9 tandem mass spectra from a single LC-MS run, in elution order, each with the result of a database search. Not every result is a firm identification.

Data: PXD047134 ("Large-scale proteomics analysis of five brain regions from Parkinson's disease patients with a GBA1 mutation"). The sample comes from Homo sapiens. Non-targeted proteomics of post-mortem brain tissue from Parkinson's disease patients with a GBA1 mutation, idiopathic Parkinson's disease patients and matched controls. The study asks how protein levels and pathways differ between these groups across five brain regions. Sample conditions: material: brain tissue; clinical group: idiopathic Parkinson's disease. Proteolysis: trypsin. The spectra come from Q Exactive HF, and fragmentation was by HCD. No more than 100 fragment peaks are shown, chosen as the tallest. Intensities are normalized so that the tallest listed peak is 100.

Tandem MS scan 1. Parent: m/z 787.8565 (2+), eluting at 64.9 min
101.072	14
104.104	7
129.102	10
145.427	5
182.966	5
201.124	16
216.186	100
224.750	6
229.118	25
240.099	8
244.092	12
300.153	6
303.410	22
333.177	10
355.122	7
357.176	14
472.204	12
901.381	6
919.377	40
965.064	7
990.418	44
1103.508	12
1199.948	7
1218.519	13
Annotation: {"y3 +GEK": 333.177, "y9": 919.377, "y10 +A": 990.418, "y11 +L": 1103.508, "y12 +D": 1218.519, "b2 +VE": 229.118, "b3 +Q": 357.176, "b4 +D": 472.204, "y1-H2O": 129.102, "y9-H2O": 901.381, "a2": 201.124, "int. QD": 244.092, "int. DLA": 300.153, "int. D[Dehydrated]AEG": 355.122, "Q immonium": 101.072}
Match: VEQDLAMGTD[Dehydrated]AEGEK
Confidence: very low
Next best: VEQDLAMGT[Dehydrated]DAEGEK - very low; VEQDLAMGTDAE[Dehydrated]GEK - very low

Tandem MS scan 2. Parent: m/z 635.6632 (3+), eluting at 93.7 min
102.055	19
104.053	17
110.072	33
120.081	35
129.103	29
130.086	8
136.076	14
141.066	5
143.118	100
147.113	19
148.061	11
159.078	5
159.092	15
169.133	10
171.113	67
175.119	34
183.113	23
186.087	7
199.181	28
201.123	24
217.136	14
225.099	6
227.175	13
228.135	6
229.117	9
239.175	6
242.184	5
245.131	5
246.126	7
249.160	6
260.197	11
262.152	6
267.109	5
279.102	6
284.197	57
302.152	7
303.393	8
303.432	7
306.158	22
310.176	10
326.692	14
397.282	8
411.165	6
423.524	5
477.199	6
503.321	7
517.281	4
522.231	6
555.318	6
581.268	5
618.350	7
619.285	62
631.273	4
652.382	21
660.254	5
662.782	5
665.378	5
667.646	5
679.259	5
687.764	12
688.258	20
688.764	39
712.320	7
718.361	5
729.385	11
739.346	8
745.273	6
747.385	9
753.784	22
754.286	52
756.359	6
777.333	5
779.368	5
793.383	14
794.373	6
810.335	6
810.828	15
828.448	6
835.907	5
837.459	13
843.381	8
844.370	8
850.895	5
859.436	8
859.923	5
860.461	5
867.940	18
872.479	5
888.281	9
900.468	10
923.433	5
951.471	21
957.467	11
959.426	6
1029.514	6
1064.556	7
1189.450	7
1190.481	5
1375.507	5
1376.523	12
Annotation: {"y1 +K": 147.113, "y2 +L": 260.197, "y5 +GSV": 503.321, "y6 +D": 618.350, "y7 +E": 747.385, "y9 +GF": 951.471, "y10 +L": 1064.556, "y13^2 +QDK": 718.361, "y16^2 +ANN": 867.940, "b2 +AV": 171.113, "y1-H2O": 129.103, "y1-NH3": 130.086, "y2-H2O": 242.184, "y7-H2O": 729.385, "y16-NH3^2": 859.436, "b6-NH3": 581.268, "a2": 143.118, "E immonium": 102.055, "F immonium": 120.081}
Match: AVANNQDKLGFEDGSVLK
Confidence: high
Chemical formula: C82H133N23O29
From protein: Ubiquitin carboxyl-terminal hydrolase isozyme L1 (UCHL1, P09936)
Taxon: Homo sapiens
Order not shown by the fragments: A1-V2, A3-N5, Q6-K8, G10-F11, G14-V16

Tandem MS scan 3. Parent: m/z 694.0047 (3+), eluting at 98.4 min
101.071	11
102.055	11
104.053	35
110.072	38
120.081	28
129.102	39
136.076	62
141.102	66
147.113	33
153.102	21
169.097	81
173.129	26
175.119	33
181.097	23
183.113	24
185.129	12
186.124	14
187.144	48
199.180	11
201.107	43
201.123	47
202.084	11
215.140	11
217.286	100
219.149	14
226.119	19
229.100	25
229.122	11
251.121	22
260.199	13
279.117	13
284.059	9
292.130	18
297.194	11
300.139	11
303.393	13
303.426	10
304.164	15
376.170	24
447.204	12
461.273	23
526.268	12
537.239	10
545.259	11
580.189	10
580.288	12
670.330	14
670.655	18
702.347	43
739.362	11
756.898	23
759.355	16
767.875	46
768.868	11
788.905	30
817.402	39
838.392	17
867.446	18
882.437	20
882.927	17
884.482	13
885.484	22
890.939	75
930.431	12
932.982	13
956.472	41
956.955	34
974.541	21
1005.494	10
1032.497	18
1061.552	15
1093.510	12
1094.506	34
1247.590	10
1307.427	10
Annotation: {"y1 +K": 147.113, "y2 +L": 260.199, "y4 +NS": 461.273, "y6 +YD": 739.362, "y7 +K": 867.446, "y10 +NHE": 1247.590, "y12^2 +GV": 702.347, "y13^2 +M": 767.875, "y14^2 +V": 817.402, "y15^2 +F": 890.939, "y16^2 +M": 956.472, "y17^3 +P": 670.330, "b2 +AP": 169.097, "b3 +M": 300.139, "b4 +F": 447.204, "y1-H2O": 129.102, "y13-NH3^2": 759.355, "y15-NH3^2": 882.437, "b9-NH3": 930.431, "a2": 141.102, "int. SL-CO": 173.129, "int. SL-H2O": 183.113, "int. PM-CO": 201.107, "int. SL": 201.123, "int. NS": 202.084, "int. PM": 229.100, "int. MF-CO": 251.121, "int. MF": 279.117, "int. PMF": 376.170, "E immonium": 102.055, "M immonium": 104.053, "H immonium": 110.072, "F immonium": 120.081, "Y immonium": 136.076}
Match: APMFVMGVNHEKYDNSLK
Confidence: high
Chemical formula: C92H142N24O27S2
From protein: Glyceraldehyde-3-phosphate dehydrogenase (GAPDH, P04406)
Taxon: Homo sapiens
Order not shown by the fragments: G7-V8, N9-E11, Y13-D14, N15-S16

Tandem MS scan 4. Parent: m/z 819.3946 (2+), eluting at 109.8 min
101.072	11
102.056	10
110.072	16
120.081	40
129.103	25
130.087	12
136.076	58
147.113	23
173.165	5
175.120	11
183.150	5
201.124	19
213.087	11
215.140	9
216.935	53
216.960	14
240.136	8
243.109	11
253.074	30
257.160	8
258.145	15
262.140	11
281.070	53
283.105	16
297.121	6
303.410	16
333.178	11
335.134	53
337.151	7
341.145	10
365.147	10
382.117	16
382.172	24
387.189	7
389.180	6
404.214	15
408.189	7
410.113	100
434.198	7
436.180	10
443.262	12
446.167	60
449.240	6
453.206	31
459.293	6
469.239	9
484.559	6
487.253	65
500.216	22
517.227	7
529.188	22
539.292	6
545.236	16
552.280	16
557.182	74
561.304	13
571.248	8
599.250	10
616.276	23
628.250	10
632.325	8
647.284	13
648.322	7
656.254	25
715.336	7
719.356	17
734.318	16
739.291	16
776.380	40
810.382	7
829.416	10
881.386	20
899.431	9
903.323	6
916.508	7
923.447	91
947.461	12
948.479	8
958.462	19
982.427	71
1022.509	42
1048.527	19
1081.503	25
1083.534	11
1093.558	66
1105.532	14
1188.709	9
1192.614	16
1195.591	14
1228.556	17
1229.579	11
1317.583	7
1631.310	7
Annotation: {"y1 +K": 147.113, "y3 +QE": 404.214, "y5 +DL": 632.325, "y6 +S": 719.356, "y7 +G": 776.380, "y8 +F": 923.447, "y9 +V": 1022.509, "y10 +A": 1093.558, "y11 +V": 1192.614, "b4": 446.167, "b5 +V": 545.236, "b6 +A": 616.276, "b7 +V": 715.336, "y1-H2O": 129.103, "y1-NH3": 130.087, "y2-H2O": 258.145, "y3-NH3": 387.189, "b6-NH3": 599.250, "precursor-H2O^2": 810.382, "int. D[Dehydrated]GQ": 283.105, "int. D[Dehydrated]GQV": 382.172, "Q immonium": 101.072, "E immonium": 102.056, "F immonium": 120.081, "Y immonium": 136.076}
Match: YD[Dehydrated]GQVAVFGSDLQEK
Confidence: fairly high
Chemical formula: C73H108N18O25
From protein: Ubiquitin-like modifier-activating enzyme 1 (UBA1, P22314)
Taxon: Homo sapiens
Order not shown by the fragments: Y1-Q4, D11-L12, Q13-E14

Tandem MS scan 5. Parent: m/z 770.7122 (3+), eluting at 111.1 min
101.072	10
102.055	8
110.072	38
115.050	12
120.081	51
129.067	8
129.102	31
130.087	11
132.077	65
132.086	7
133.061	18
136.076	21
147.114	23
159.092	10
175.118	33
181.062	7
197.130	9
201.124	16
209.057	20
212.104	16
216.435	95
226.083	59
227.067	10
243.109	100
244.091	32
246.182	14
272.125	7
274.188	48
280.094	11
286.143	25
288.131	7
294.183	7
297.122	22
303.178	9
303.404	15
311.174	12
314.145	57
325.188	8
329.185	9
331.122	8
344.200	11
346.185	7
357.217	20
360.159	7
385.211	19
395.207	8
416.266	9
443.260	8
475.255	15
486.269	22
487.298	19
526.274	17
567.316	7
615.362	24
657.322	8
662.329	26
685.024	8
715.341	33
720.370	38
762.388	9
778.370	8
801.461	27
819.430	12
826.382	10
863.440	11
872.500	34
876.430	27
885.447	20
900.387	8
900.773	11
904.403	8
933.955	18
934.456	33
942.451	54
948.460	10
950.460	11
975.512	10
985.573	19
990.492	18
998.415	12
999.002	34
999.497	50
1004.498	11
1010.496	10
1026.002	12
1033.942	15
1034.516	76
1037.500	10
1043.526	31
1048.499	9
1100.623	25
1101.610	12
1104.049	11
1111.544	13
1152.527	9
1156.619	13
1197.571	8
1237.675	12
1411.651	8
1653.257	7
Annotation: {"y1 +R": 175.118, "y2 +Q": 303.178, "y3 +L": 416.266, "y4 +A": 487.298, "y5 +Q": 615.362, "y7 +SV": 801.461, "y8 +A": 872.500, "y9 +L": 985.573, "y10 +D": 1100.623, "y11 +H": 1237.675, "y16^2": 885.447, "y17^2 +N": 942.451, "y18^2 +L": 999.002, "y19^2 +A": 1034.516, "b2 +NQ": 243.109, "b3 +A": 314.145, "b19^2": 1004.498, "y13-H2O^2": 720.370, "y15-NH3^2": 826.382, "y16-H2O^2": 876.430, "y17-NH3^2": 933.955, "y18-NH3^2": 990.492, "y19-NH3^2": 1026.002, "b2-NH3": 226.083, "b3-NH3": 297.122, "b9-H2O": 998.415, "int. LNT-H2O": 311.174, "int. LNT": 329.185, "Q immonium": 101.072, "H immonium": 110.072, "Y immonium": 136.076, "y17-NH3^2 iso1": 934.456, "y18^2 iso1": 999.497}
Match: NQALNTD[Dehydrated]NYGHDLASVQALQR
Confidence: low
Next best: NQALNT[Dehydrated]DNYGHDLASVQALQR - very low

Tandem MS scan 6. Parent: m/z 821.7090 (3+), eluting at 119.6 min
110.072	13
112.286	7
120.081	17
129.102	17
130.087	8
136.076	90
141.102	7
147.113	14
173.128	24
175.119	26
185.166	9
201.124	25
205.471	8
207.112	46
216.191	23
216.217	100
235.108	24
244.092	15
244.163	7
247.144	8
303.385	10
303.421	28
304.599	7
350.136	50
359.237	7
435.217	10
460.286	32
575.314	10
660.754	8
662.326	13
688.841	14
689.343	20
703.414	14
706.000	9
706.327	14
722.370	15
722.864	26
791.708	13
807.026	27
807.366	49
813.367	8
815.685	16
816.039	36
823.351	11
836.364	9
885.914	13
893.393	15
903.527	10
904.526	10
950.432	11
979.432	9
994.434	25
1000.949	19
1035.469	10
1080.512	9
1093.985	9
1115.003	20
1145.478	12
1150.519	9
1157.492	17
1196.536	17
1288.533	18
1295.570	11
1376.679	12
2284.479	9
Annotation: {"y1 +R": 175.119, "y3 +IA": 359.237, "y4 +T": 460.286, "y5 +D": 575.314, "y6 +K": 703.414, "y8 +SL": 903.527, "y12": 1376.679, "y12^2": 688.841, "y15^2 +D[Cation:K]QL": 885.914, "y16^2 +E": 950.432, "y17^2 +T": 1000.949, "y19^2 +DL": 1115.003, "y20^2 +A": 1150.519, "b2 +YA": 235.108, "b3 +D": 350.136, "a2": 207.112, "precursor-NH3^3": 816.039, "Y immonium": 136.076, "y12^2 iso1": 689.343, "y8 iso1": 904.526}
Match: YADLTEDQLPSC[Carbamidomethyl]ESLKDTIAR, carrying a potassium ion in place of a proton (+37.956 Da) at an undetermined site
Confidence: fairly high
From protein: Phosphoglycerate mutase 1 (PGAM1, P18669)
Taxon: Homo sapiens

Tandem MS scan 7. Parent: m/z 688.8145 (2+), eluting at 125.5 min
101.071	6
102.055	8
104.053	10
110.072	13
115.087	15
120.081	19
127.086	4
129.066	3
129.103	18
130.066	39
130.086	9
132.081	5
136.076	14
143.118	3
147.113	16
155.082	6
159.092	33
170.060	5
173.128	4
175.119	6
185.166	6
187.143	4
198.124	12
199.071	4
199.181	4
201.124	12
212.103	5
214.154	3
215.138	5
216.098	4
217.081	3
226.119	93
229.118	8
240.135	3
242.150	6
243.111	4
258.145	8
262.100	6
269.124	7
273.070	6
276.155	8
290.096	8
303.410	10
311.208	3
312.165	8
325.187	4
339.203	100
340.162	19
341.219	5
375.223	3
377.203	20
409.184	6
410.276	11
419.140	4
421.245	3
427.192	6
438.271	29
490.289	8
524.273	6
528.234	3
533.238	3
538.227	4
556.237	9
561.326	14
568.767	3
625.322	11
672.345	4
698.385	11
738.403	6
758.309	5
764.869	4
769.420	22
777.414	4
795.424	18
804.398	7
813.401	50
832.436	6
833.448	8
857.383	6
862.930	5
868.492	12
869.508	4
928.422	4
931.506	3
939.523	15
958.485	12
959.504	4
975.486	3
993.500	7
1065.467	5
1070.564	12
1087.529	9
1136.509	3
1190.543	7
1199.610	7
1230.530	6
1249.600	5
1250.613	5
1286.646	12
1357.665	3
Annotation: {"y1 +K": 147.113, "y2 +E": 276.155, "y3 +T": 377.203, "y4 +F": 524.273, "y5 +T": 625.322, "y6 +L": 738.403, "y7 +G": 795.424, "y8 +Y": 958.485, "y9 +E": 1087.529, "y10 +C": 1190.543, "b2 +WC": 290.096, "b3 +E": 419.140, "y1-H2O": 129.103, "y1-NH3": 130.086, "y2-H2O": 258.145, "y7-H2O": 777.414, "a2": 262.100, "E immonium": 102.055, "F immonium": 120.081, "Y immonium": 136.076, "W immonium": 159.092}
Match: WCEYGLTFTEK
Confidence: high
Chemical formula: C64H89N13O19S
From protein: Non-selective voltage-gated ion channel VDAC2 (VDAC2, P45880)
Taxon: Homo sapiens
Order not shown by the fragments: none

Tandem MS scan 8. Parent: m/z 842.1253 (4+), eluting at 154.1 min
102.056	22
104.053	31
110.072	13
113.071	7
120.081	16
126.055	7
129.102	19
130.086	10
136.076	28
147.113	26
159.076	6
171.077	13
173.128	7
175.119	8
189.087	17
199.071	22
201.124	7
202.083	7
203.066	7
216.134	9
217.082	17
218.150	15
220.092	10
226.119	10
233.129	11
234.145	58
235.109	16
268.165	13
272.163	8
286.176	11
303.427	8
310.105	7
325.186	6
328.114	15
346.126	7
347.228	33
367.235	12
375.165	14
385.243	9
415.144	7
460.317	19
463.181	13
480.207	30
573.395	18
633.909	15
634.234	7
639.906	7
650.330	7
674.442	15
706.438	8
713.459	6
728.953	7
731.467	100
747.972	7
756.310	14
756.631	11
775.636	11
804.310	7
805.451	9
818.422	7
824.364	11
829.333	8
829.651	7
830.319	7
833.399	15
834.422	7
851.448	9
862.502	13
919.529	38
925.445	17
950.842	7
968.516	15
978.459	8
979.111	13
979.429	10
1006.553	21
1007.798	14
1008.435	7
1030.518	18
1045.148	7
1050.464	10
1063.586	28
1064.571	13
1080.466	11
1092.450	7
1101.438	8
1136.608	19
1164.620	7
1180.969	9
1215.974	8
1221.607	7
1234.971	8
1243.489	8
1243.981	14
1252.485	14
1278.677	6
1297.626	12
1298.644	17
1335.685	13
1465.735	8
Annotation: {"y1 +K": 147.113, "y2 +S": 234.145, "y3 +I": 347.228, "y4 +L": 460.317, "y5 +L": 573.395, "y6 +T": 674.442, "y7 +G": 731.467, "y8 +M": 862.502, "y9 +G": 919.529, "y10 +S": 1006.553, "y11 +G": 1063.586, "y12 +T": 1164.620, "y14 +GG": 1278.677, "y15 +G": 1335.685, "y28^3": 978.459, "y30^3 +ES": 1050.464, "b2 +ES": 217.082, "b3 +E": 346.126, "b20^2": 1101.438, "b24^2": 1252.485, "y1-H2O": 129.102, "y1-NH3": 130.086, "y2-H2O": 216.134, "y7-H2O": 713.459, "b2-H2O": 199.071, "b3-H2O": 328.114, "b4-H2O": 415.144, "b16-NH3^2": 950.842, "b24-H2O^2": 1243.489, "b24-NH3^2": 1243.981, "a1": 102.056, "a2": 189.087, "int. GT": 159.076, "int. SL-CO": 173.128, "int. SL": 201.124, "int. GSG": 202.083, "int. GTL": 272.163, "int. GTLL": 385.243, "M immonium": 104.053, "H immonium": 110.072, "F immonium": 120.081}
Match: ESESC[Carbamidomethyl]DC[Carbamidomethyl]LQGFQLTHSLGGGTGSGMGTLLISK plus a calcium ion in place of two protons (+37.947 Da), site not determined
Confidence: fairly high

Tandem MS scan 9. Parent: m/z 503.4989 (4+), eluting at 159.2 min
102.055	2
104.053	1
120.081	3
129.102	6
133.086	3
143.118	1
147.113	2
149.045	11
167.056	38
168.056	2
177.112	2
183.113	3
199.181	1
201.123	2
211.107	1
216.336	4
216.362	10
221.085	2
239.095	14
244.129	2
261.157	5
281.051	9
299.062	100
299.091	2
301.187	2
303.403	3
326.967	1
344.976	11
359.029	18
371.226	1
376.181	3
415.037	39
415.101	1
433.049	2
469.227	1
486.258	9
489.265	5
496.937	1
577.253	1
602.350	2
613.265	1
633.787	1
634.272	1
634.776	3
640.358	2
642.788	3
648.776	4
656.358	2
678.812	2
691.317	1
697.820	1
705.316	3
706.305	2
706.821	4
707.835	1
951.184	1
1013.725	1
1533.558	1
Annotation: {"y1 +K": 147.113, "y2 +N": 261.157, "y3 +D": 376.181, "y4 +L": 489.265, "y5 +I": 602.350, "y11^2": 642.788, "y13^2 +GA": 706.821, "b3 +KIE": 371.226, "b4 +D": 486.258, "b6 +LG": 656.358, "b11^2": 613.265, "b12^2 +A": 648.776, "b13^2 +L": 705.316, "y1-H2O": 129.102, "y2-NH3": 244.129, "y11-H2O^2": 633.787, "y11-NH3^2": 634.272, "y13-H2O^2": 697.820, "b3-H2O^2": 177.112, "b4-NH3": 469.227, "E immonium": 102.055, "M immonium": 104.053}
Match: KIEDLGAAMEEALILDNK + a calcium ion in place of two protons (+37.947 Da) (site open)
Confidence: low